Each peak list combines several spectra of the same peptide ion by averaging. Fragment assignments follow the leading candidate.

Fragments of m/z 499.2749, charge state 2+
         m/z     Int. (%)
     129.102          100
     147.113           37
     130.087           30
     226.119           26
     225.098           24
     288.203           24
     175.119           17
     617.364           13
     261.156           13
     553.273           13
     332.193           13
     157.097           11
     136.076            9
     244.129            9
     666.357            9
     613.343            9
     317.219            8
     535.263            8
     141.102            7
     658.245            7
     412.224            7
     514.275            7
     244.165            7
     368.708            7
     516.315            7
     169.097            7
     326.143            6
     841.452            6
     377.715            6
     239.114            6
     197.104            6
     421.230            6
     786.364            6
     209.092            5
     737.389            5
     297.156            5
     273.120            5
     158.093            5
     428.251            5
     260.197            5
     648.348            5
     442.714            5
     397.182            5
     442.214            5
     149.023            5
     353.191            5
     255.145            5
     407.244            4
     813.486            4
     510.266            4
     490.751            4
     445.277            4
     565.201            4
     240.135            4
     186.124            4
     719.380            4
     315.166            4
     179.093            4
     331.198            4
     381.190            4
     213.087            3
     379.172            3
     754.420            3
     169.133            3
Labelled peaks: 129.102 -> a2, 130.087 -> y1-NH3, 147.113 -> y1, 157.097 -> b2, 197.104 -> internal-SH-CO, 225.098 -> internal-SH, 226.119 -> b3-H2O, 239.114 -> internal-HT, 244.129 -> b3, 261.156 -> y2, 315.166 -> y3-NH3, 326.143 -> internal-SHT, 332.193 -> y3, 353.191 -> a4, 368.708 -> y7-H2O++, 377.715 -> y7++, 381.190 -> b4, 397.182 -> internal-SHTA, 412.224 -> y8-H2O++, 421.230 -> y8++, 428.251 -> y4-NH3, 445.277 -> y4, 516.315 -> y5, 535.263 -> b6-H2O, 553.273 -> b6, 617.364 -> y6, 648.348 -> b7-H2O, 666.357 -> b7, 719.380 -> b8-H2O, 737.389 -> b8, 754.420 -> y7, 841.452 -> y8
Suggested sequence: GVSHTAIANK - very high, 99%
Molecular formula: C42H72N14O14 | Calculated monoisotopic mass: 996.5352 Da | Share of listed intensity explained: 67% | Protein: HTH-type transcriptional regulatory protein TyrR (tyrR, P07604) | Position in protein: 491-500

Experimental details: The analysed material came from Escherichia coli. The data were collected using HCD fragmentation.